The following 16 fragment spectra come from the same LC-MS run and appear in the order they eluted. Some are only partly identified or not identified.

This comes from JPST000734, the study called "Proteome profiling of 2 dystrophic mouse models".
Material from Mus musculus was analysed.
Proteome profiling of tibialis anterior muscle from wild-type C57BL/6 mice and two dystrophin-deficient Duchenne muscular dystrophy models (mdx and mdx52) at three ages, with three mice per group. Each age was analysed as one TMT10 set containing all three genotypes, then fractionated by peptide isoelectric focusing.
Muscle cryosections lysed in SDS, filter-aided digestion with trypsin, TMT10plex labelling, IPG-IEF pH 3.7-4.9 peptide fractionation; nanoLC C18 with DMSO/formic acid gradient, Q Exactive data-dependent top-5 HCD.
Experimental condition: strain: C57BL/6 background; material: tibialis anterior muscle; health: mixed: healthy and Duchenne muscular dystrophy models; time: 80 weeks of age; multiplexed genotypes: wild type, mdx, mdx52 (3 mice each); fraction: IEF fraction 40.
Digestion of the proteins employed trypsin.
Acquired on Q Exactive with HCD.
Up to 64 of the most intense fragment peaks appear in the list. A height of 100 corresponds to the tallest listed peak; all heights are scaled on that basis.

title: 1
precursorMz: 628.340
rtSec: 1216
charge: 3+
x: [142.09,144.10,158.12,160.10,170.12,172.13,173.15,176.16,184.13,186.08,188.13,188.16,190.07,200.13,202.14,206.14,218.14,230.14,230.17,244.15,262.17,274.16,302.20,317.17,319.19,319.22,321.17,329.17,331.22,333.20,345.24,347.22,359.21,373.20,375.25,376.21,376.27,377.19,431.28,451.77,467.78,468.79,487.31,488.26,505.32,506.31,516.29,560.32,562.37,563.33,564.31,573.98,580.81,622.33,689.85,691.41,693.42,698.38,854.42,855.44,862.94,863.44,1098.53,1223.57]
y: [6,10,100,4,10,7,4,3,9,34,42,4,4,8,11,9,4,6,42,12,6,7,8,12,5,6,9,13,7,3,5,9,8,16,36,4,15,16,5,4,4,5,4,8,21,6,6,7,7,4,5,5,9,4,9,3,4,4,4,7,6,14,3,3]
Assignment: [TMT6plex]-EEGK[TMT6plex]EEW[Dioxidation]EK[TMT6plex]
Confidence: 90%
Fragment ions: {"376.27": "y1", "505.32": "y2", "698.38": "y7(2+)", "359.21": "b1", "488.26": "b2", "451.77": "b4(2+)", "516.29": "b5(2+)", "580.81": "b6(2+)", "689.85": "b7(2+)", "487.31": "y2-18", "244.15": "y2-18(2+)", "331.22": "a1", "622.33": "precursor-18(3+)", "230.17": "cleaved tag"}

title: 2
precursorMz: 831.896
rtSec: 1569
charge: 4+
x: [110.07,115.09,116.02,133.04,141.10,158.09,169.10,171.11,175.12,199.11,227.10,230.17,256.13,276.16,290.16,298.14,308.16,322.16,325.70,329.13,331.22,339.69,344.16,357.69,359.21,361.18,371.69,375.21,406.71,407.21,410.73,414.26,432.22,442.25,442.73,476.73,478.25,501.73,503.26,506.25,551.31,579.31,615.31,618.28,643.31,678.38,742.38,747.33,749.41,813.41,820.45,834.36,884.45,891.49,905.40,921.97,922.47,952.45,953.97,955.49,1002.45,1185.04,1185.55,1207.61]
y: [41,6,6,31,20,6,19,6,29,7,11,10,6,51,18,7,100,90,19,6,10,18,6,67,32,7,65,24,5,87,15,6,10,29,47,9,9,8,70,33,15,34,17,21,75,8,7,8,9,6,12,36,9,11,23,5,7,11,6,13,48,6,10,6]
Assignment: [TMT6plex]-EM[Oxidation]HVAAAPEANARPSEIAAC[Carbamidomethyl]PASEDAAGER with an M+1 precursor
Confidence: 99%
Fragment ions: {"175.12": "y1", "361.18": "y3", "432.22": "y4", "503.26": "y5", "618.28": "y6", "747.33": "y7", "834.36": "y8", "905.40": "y9", "1002.45": "y10", "501.73": "y10(2+)", "1185.04": "y23(2+)", "359.21": "b1", "506.25": "b2", "643.31": "b3", "322.16": "b3(2+)", "742.38": "b4", "371.69": "b4(2+)", "813.41": "b5", "407.21": "b5(2+)", "884.45": "b6", "442.73": "b6(2+)", "955.49": "b7", "478.25": "b7(2+)", "953.97": "b16(2+)", "158.09": "y1-17", "344.16": "y3-17", "442.25": "b2-64", "579.31": "b3-64", "678.38": "b4-64", "749.41": "b5-64", "820.45": "b6-64", "891.49": "b7-64", "331.22": "a1", "615.31": "a3", "141.10": "int. AP-28", "169.10": "int. AP", "171.11": "int. VA", "199.11": "int. PE-28", "227.10": "int. PE", "256.13": "int. PAS", "298.14": "int. APE", "329.13": "int. AC[Carbamidomethyl]P", "110.07": "imm. H", "133.04": "imm. C(cam)", "230.17": "cleaved tag", "1185.55": "y23(2+) M+1"}

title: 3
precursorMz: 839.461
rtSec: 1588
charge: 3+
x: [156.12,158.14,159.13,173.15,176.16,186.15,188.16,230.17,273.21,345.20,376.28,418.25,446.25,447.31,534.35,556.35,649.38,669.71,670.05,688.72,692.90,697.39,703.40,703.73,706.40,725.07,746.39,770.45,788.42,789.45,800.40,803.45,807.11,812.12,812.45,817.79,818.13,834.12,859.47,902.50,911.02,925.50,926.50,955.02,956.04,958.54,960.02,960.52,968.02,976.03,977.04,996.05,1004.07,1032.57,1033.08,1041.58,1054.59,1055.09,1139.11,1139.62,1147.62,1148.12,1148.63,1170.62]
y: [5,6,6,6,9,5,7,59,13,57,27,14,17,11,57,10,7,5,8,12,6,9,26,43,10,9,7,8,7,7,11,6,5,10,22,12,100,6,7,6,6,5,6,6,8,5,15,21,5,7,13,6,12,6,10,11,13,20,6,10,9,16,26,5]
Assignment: [TMT6plex]-DTPPK[TMT6plex]REEM[Oxidation]VLD[Dehydrated]DSAK[TMT6plex]
Confidence: 85%
Fragment ions: {"376.28": "y1", "447.31": "y2", "534.35": "y3", "649.38": "y4", "746.39": "y5", "859.47": "y6", "958.54": "y7", "345.20": "b1", "446.25": "b2", "706.40": "b8(2+)", "1041.58": "y8-64", "1170.62": "y9-64", "697.39": "b8-18(2+)", "925.50": "b12-18(2+)", "418.25": "a2", "818.13": "precursor-64(3+)", "230.17": "cleaved tag"}

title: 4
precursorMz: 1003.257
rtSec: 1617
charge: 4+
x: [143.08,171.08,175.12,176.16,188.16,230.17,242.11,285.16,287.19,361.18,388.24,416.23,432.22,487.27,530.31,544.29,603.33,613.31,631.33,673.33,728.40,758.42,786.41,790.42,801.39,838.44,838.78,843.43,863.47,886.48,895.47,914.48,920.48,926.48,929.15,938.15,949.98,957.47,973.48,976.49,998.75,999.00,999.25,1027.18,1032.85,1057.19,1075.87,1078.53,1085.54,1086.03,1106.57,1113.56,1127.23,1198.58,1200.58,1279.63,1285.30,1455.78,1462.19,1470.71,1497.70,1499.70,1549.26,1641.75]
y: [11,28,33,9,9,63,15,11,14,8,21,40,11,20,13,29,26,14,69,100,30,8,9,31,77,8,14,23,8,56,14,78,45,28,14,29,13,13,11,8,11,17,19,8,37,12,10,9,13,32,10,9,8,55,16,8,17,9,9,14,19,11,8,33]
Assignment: [TMT6plex]-GEAGSP[Oxidation]GIP[Oxidation]GPK[TMT6plex]GEDGK[TMT6plex]DGSP[Oxidation]GEP[Oxidation]GANGLP[Oxidation]GAAGER
Confidence: 70%
Fragment ions: {"175.12": "y1", "361.18": "y3", "432.22": "y4", "673.33": "y7", "786.41": "y8", "843.43": "y9", "957.47": "y10", "1085.54": "y12", "1198.58": "y13", "1497.70": "y16", "1641.75": "y18", "1086.03": "y21(2+)", "1032.85": "y28(3+)", "1127.23": "y31(3+)", "287.19": "b1", "416.23": "b2", "487.27": "b3", "544.29": "b4", "631.33": "b5", "801.39": "b7", "914.48": "b8", "920.48": "b15(2+)", "790.42": "b18(3+)", "838.44": "b20(3+)", "938.15": "b23(3+)", "613.31": "b5-18", "388.24": "a2", "603.33": "a5", "886.48": "a8", "998.75": "precursor-18(4+)", "999.00": "precursor-17(4+)", "143.08": "int. AA", "171.08": "int. P[Oxidation]G", "242.11": "int. P[Oxidation]GA", "285.16": "int. NGL", "530.31": "int. DGK[TMT6plex]", "230.17": "cleaved tag", "838.78": "b20(3+) M+1", "999.25": "precursor-17(4+) M+1"}

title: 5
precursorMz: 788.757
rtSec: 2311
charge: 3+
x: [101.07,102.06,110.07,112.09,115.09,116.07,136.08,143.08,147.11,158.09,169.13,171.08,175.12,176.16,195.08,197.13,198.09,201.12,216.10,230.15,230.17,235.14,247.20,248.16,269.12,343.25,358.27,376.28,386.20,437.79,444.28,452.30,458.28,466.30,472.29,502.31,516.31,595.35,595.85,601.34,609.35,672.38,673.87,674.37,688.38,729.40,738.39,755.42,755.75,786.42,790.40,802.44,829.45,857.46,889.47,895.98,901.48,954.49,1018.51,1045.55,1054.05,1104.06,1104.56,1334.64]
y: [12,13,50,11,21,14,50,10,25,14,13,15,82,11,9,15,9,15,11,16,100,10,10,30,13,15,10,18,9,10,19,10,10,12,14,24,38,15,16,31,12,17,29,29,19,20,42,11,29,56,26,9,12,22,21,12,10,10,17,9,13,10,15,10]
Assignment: [TMT6plex]-K[Succinyl]K[TMT6plex]SEWEEVTNTAVER
Confidence: 80%
Fragment ions: {"175.12": "y1", "790.40": "y7", "889.47": "y8", "1018.51": "y9", "458.28": "b1", "516.31": "b4(2+)", "609.35": "b5(2+)", "673.87": "b6(2+)", "738.39": "b7(2+)", "158.09": "y1-17", "386.20": "y3-17", "829.45": "b9-18(2+)", "102.06": "imm. E", "112.09": "imm. R-17", "230.17": "cleaved tag", "674.37": "b6(2+) M+1"}

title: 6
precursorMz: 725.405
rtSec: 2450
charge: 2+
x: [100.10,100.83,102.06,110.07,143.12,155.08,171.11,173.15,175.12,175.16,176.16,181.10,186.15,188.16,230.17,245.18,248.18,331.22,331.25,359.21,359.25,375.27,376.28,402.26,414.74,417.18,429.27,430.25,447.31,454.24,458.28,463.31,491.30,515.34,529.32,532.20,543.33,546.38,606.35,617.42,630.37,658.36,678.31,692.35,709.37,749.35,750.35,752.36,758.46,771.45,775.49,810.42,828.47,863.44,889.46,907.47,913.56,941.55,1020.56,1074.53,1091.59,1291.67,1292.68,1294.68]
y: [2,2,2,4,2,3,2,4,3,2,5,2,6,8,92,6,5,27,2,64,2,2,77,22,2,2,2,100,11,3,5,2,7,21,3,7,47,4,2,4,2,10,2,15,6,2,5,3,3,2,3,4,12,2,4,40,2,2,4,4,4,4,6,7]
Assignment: [TMT6plex]-EALPTW[Dioxidation]DK[TMT6plex]
Confidence: 90%
Fragment ions: {"376.28": "y1", "491.30": "y2", "709.37": "y3", "810.42": "y4", "907.47": "y5", "454.24": "y5(2+)", "1020.56": "y6", "1091.59": "y7", "359.21": "b1", "430.25": "b2", "543.33": "b3", "1074.53": "b7", "359.25": "y1-17", "692.35": "y3-17", "889.46": "y5-18", "331.22": "a1", "402.26": "a2", "515.34": "a3", "417.18": "int. PTW[Dioxidation]", "532.20": "int. PTW[Dioxidation]D", "102.06": "imm. E", "230.17": "cleaved tag"}

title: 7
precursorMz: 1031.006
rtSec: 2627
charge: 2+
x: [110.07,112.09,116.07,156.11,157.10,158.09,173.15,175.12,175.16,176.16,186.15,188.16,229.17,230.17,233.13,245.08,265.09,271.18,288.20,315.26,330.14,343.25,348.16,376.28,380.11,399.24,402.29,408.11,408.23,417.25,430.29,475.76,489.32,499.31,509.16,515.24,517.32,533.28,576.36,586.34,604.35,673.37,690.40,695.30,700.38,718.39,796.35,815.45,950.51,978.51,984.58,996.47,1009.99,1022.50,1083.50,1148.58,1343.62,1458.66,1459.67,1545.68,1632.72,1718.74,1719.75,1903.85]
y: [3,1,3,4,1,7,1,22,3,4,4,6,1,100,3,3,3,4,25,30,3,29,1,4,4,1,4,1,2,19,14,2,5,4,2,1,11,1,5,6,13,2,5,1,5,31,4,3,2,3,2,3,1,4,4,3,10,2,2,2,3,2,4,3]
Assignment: [TMT6plex]-ISSSNPYSTVTM[Dioxidation]DELR
Confidence: 90%
Fragment ions: {"175.12": "y1", "288.20": "y2", "417.25": "y3", "695.30": "y5", "796.35": "y6", "996.47": "y8", "1083.50": "y9", "1343.62": "y11", "1718.74": "y15", "343.25": "b1", "430.29": "b2", "517.32": "b3", "604.35": "b4", "718.39": "b5", "815.45": "b6", "978.51": "b7", "158.09": "y1-17", "271.18": "y2-17", "399.24": "y3-18", "515.24": "y4-17", "499.31": "b3-18", "586.34": "b4-18", "700.38": "b5-18", "1148.58": "b9-18", "315.26": "a1", "402.29": "a2", "489.32": "a3", "576.36": "a4", "690.40": "a5", "950.51": "a7", "1022.50": "precursor-17(2+)", "245.08": "int. DE", "265.09": "int. TM[Dioxidation]", "330.14": "int. PYS-18", "348.16": "int. PYS", "380.11": "int. TM[Dioxidation]D", "408.11": "int. M[Dioxidation]DE", "509.16": "int. TM[Dioxidation]DE", "112.09": "imm. R-17", "230.17": "cleaved tag"}

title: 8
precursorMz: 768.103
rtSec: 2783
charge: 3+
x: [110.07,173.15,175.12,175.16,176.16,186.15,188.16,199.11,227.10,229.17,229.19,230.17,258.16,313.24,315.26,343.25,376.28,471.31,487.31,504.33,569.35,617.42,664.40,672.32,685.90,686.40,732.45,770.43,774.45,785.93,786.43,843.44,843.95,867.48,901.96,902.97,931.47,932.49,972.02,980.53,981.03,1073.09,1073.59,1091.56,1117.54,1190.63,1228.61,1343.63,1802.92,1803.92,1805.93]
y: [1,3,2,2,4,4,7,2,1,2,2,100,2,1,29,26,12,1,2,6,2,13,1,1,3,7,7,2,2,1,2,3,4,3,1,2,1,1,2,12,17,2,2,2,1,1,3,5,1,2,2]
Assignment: [TMT6plex]-IPEGEK[TMT6plex]VD[Dehydrated]FDDIQK[TMT6plex]
Confidence: 45%
Lower-ranked matches: [TMT6plex]-IPEGEK[TMT6plex]VDFD[Dehydrated]DIQK[TMT6plex] (prob. 45%)
The fragments leave the site open.
Fragment ions (top candidate): {"376.28": "y1", "504.33": "y2", "617.42": "y3", "732.45": "y4", "1091.56": "y7", "1190.63": "y8", "774.45": "y9(2+)", "867.48": "y11(2+)", "980.53": "y13(2+)", "343.25": "b1", "569.35": "b3", "785.93": "b10(2+)", "843.44": "b11(2+)", "487.31": "y2-17", "972.02": "y13-17(2+)", "315.26": "a1", "770.43": "int. PEGEK[TMT6plex]", "230.17": "cleaved tag", "786.43": "b10(2+) M+1", "843.95": "b11(2+) M+1", "981.03": "y13(2+) M+1"}

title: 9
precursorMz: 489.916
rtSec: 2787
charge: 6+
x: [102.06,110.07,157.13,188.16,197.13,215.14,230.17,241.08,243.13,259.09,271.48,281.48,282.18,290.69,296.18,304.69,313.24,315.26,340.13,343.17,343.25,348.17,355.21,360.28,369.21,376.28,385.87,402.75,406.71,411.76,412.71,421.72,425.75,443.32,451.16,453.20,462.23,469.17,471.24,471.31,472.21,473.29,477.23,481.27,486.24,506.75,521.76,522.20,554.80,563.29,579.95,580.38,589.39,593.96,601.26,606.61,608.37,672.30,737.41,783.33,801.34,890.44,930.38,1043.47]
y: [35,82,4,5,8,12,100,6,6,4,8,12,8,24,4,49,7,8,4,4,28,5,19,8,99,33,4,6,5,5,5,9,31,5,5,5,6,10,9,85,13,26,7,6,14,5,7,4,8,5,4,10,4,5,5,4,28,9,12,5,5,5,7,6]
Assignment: [TMT6plex]-IQHELEEAEERADIAESQVNK[TMT6plex] and a calcium ion in place of two protons (+37.947 Da), position not fixed by the fragments
Confidence: 45%
Lower-ranked matches: [TMT6plex]-LQHELEEAEERADIAESQVNK[TMT6plex] plus a calcium ion in place of two protons (+37.947 Da), site not determined (prob. 45%)
Leucine and isoleucine cannot be told apart here.
Fragment ions (top candidate): {"376.28": "y1", "589.39": "y3", "486.24": "y6(2+)", "521.76": "y7(2+)", "343.25": "b1", "471.31": "b2", "608.37": "b3", "304.69": "b3(2+)", "737.41": "b4", "369.21": "b4(2+)", "425.75": "b5(2+)", "554.80": "b7(2+)", "890.44": "b13(2+)", "593.96": "b13(3+)", "473.29": "y2-17", "477.23": "y6-18(2+)", "296.18": "b3-17(2+)", "481.27": "b6-18(2+)", "315.26": "a1", "443.32": "a2", "580.38": "a3", "215.14": "int. EL-28", "241.08": "int. EE-18", "243.13": "int. EL", "259.09": "int. EE", "343.17": "int. RAD", "472.21": "int. ERAD", "102.06": "imm. E", "110.07": "imm. H", "230.17": "cleaved tag"}

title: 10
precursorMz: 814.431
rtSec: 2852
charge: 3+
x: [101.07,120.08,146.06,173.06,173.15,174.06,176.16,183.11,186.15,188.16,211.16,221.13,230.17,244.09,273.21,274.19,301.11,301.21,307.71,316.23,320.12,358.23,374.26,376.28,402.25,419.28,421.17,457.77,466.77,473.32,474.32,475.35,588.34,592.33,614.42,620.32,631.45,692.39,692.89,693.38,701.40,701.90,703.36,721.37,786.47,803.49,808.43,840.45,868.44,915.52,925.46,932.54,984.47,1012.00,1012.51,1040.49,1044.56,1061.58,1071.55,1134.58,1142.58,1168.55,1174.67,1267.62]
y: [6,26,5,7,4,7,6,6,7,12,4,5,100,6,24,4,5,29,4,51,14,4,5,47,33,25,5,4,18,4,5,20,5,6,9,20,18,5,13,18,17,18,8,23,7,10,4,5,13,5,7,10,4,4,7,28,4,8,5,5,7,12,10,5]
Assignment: [TMT6plex]-ATW[Dioxidation]TFGDQVLEEGDRVK[TMT6plex]
Confidence: 90%
Fragment ions: {"376.28": "y1", "475.35": "y2", "631.45": "y3", "316.23": "y3(2+)", "803.49": "y5", "932.54": "y6", "466.77": "y6(2+)", "1061.58": "y7", "1174.67": "y8", "701.40": "y10(2+)", "301.21": "b1", "402.25": "b2", "620.32": "b3", "721.37": "b4", "868.44": "b5", "925.46": "b6", "1040.49": "b7", "1168.55": "b8", "1267.62": "b9", "614.42": "y3-17", "307.71": "y3-17(2+)", "786.47": "y5-17", "915.52": "y6-17", "457.77": "y6-18(2+)", "1044.56": "y7-17", "692.39": "y10-18(2+)", "692.89": "y10-17(2+)", "1012.00": "y15-17(2+)", "703.36": "b4-18", "273.21": "a1", "374.26": "a2", "592.33": "a3", "840.45": "a5", "808.43": "precursor-18(3+)", "173.06": "int. GD", "244.09": "int. DQ", "301.11": "int. GDQ", "320.12": "int. TW[Dioxidation]", "421.17": "int. TW[Dioxidation]T", "101.07": "imm. Q", "120.08": "imm. F", "230.17": "cleaved tag", "701.90": "y10(2+) M+1", "1012.51": "y15-17(2+) M+1"}

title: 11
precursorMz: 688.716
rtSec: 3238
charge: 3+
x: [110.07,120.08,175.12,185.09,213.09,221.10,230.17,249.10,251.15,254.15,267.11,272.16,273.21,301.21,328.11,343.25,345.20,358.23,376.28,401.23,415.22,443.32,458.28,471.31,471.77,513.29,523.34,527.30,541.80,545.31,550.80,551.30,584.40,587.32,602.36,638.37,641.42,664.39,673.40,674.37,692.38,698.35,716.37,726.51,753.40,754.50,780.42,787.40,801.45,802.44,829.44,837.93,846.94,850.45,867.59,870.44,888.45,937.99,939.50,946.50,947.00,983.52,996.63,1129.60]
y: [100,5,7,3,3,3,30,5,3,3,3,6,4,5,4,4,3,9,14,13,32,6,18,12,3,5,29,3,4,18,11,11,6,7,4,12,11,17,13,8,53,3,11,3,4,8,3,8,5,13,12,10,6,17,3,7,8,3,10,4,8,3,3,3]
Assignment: [TMT6plex]-IDSFHITGLPDDFK[TMT6plex] with an M+1 precursor
Confidence: 99%
Fragment ions: {"376.28": "y1", "523.34": "y2", "638.37": "y3", "753.40": "y4", "850.45": "y5", "343.25": "b1", "458.28": "b2", "545.31": "b3", "692.38": "b4", "829.44": "b5", "415.22": "b5(2+)", "471.77": "b6(2+)", "550.80": "b8(2+)", "946.50": "y6-17", "527.30": "b3-18", "674.37": "b4-18", "513.29": "b7-18(2+)", "541.80": "b8-18(2+)", "664.39": "a4", "801.45": "a5", "185.09": "int. PD-28", "213.09": "int. PD", "251.15": "int. HI", "254.15": "int. ITG-18", "272.16": "int. ITG", "328.11": "int. PDD", "110.07": "imm. H", "120.08": "imm. F", "230.17": "cleaved tag", "551.30": "b8(2+) M+1", "802.44": "a5 M+1"}

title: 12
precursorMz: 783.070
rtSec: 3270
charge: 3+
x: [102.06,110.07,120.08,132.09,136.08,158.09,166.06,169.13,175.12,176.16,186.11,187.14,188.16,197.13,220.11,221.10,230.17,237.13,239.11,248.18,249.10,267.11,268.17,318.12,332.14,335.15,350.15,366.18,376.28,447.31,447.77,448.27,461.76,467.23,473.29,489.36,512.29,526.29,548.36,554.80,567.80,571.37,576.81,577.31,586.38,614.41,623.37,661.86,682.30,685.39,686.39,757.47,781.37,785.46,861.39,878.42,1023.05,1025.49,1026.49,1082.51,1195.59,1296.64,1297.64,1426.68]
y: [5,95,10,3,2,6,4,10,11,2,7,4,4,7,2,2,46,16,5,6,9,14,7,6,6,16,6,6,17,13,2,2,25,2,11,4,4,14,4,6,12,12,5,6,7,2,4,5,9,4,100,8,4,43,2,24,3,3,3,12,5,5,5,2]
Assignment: [TMT6plex]-LK[Succinyl]DVHETLGFPVAFEC[Carbamidomethyl]R
Confidence: 90%
Fragment ions: {"175.12": "y1", "335.15": "y2", "682.30": "y5", "781.37": "y6", "878.42": "y7", "1025.49": "y8", "1082.51": "y9", "1195.59": "y10", "1296.64": "y11", "571.37": "b2", "686.39": "b3", "785.46": "b4", "461.76": "b5(2+)", "526.29": "b6(2+)", "576.81": "b7(2+)", "661.86": "b9(2+)", "158.09": "y1-17", "318.12": "y2-17", "861.39": "y7-17", "567.80": "b7-18(2+)", "757.47": "a4", "169.13": "int. PV-28", "197.13": "int. PV", "237.13": "int. VH", "239.11": "int. HE-28", "249.10": "int. HE-18", "267.11": "int. HE", "268.17": "int. PVA", "366.18": "int. VHE", "467.23": "int. VHET", "102.06": "imm. E", "110.07": "imm. H", "120.08": "imm. F", "230.17": "cleaved tag", "577.31": "b7(2+) M+1", "1026.49": "y8 M+1", "1297.64": "y11 M+1"}

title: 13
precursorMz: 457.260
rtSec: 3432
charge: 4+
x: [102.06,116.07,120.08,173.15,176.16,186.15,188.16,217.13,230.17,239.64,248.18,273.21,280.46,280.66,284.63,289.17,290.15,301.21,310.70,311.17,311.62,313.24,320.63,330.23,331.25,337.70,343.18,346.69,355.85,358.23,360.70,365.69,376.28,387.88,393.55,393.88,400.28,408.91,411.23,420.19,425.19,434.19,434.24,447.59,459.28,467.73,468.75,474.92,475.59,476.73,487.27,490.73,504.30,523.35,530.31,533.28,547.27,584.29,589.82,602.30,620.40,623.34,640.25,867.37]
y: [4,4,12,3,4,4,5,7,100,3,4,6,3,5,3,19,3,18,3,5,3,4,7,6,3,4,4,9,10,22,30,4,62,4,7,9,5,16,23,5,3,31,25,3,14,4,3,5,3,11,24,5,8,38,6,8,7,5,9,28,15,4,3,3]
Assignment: [TMT6plex]-AGEDVQLLIPFK[TMT6plex] with a calcium ion in place of two protons (+37.947 Da) (unlocalised)
Confidence: 90%
Fragment ions: {"376.28": "y1", "523.35": "y2", "620.40": "y3", "310.70": "y3(2+)", "301.21": "b1", "358.23": "b2", "487.27": "b3", "640.25": "b4", "867.37": "b6", "273.21": "a1", "330.23": "a2", "459.28": "a3", "102.06": "imm. E", "120.08": "imm. F", "230.17": "cleaved tag"}

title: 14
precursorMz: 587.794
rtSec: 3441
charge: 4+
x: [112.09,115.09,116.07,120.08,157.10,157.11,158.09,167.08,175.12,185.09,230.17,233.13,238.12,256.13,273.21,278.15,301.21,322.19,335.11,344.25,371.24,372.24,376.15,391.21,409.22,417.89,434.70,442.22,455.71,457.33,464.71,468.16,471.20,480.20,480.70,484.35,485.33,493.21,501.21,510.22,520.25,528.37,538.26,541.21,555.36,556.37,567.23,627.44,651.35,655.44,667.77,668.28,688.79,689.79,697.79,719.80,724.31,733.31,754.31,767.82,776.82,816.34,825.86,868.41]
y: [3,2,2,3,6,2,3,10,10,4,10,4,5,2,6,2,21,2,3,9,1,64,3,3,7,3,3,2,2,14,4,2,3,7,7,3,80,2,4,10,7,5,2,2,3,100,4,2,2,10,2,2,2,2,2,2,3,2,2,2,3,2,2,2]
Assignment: [TMT6plex]-AAIAVPSAPYDITC[Carbamidomethyl]LESFR, carrying a calcium ion in place of two protons (+37.947 Da) at an undetermined site
Confidence: 90%
Fragment ions: {"175.12": "y1", "322.19": "y2", "409.22": "y3", "538.26": "y4", "651.35": "y5", "719.80": "y11(2+)", "301.21": "b1", "372.24": "b2", "485.33": "b3", "556.37": "b4", "655.44": "b5", "157.11": "y1-18", "158.09": "y1-17", "391.21": "y3-18", "520.25": "y4-18", "273.21": "a1", "344.25": "a2", "457.33": "a3", "528.37": "a4", "627.44": "a5", "157.10": "int. PS-28", "167.08": "int. PS-18", "185.09": "int. PS", "238.12": "int. PSA-18", "256.13": "int. PSA", "112.09": "imm. R-17", "120.08": "imm. F", "230.17": "cleaved tag"}

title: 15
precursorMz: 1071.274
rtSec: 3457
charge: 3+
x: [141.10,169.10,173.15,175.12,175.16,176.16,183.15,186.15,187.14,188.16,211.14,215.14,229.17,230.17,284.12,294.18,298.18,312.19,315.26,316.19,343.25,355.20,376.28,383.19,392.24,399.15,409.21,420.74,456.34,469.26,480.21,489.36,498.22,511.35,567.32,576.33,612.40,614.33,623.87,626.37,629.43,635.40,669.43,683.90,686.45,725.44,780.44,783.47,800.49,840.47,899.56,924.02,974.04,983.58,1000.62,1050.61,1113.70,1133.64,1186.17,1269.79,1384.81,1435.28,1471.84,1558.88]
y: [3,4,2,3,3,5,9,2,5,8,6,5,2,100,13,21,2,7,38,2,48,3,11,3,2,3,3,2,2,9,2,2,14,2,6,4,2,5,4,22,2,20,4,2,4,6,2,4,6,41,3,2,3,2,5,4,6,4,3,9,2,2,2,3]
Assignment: [TMT6plex]-IPADVDPLTITSSLSSDGVLTVNGPRK[TMT6plex] with an M+1 precursor
Confidence: 99%
Fragment ions: {"376.28": "y1", "629.43": "y3", "686.45": "y4", "800.49": "y5", "899.56": "y6", "1000.62": "y7", "1113.70": "y8", "1269.79": "y10", "635.40": "y10(2+)", "1384.81": "y11", "1471.84": "y12", "1558.88": "y13", "974.04": "y17(2+)", "1186.17": "y21(2+)", "343.25": "b1", "511.35": "b3", "626.37": "b4", "725.44": "b5", "840.47": "b6", "1050.61": "b8", "612.40": "y3-17", "669.43": "y4-17", "783.47": "y5-17", "392.24": "y5-17(2+)", "983.58": "y7-17", "1133.64": "b9-18", "315.26": "a1", "141.10": "int. PA-28", "169.10": "int. PA", "183.15": "int. PL-28", "187.14": "int. LT-28", "211.14": "int. PL", "215.14": "int. LT", "284.12": "int. PAD", "294.18": "int. PLT-18", "298.18": "int. TIT-18", "312.19": "int. PLT", "316.19": "int. TIT", "383.19": "int. PADV", "498.22": "int. PADVD", "230.17": "cleaved tag"}

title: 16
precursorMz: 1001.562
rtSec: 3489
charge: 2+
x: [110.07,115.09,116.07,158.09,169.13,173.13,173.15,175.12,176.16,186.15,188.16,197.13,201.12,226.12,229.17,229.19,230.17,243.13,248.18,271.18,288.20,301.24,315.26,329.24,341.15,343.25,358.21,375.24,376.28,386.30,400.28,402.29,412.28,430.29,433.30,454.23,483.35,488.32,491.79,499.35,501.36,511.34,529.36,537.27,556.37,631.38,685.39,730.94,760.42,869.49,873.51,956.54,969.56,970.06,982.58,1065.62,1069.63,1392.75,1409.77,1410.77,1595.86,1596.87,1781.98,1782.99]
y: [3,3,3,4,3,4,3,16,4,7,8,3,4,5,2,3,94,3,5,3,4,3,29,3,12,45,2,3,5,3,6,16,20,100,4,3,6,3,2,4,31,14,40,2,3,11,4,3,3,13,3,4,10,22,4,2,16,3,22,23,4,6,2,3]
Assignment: [TMT6plex]-LSVPQDLM[Oxidation]IEE[Methyl]LSLR
Confidence: 90%
Fragment ions: {"175.12": "y1", "288.20": "y2", "375.24": "y3", "488.32": "y4", "631.38": "y5", "760.42": "y6", "873.51": "y7", "343.25": "b1", "430.29": "b2", "529.36": "b3", "869.49": "b6", "982.58": "b7", "158.09": "y1-17", "271.18": "y2-17", "358.21": "y3-17", "956.54": "y8-64", "1069.63": "y9-64", "1409.77": "y12-64", "1595.86": "y14-64", "412.28": "b2-18", "511.34": "b3-18", "1065.62": "b8-64", "315.26": "a1", "402.29": "a2", "501.36": "a3", "969.56": "precursor-64(2+)", "169.13": "int. VP-28", "173.13": "int. LS-28", "197.13": "int. VP", "201.12": "int. LS", "226.12": "int. PQ", "243.13": "int. IE", "341.15": "int. PQD", "454.23": "int. PQDL", "230.17": "cleaved tag", "970.06": "precursor-64(2+) M+1", "1410.77": "y12-64 M+1", "1596.87": "y14-64 M+1"}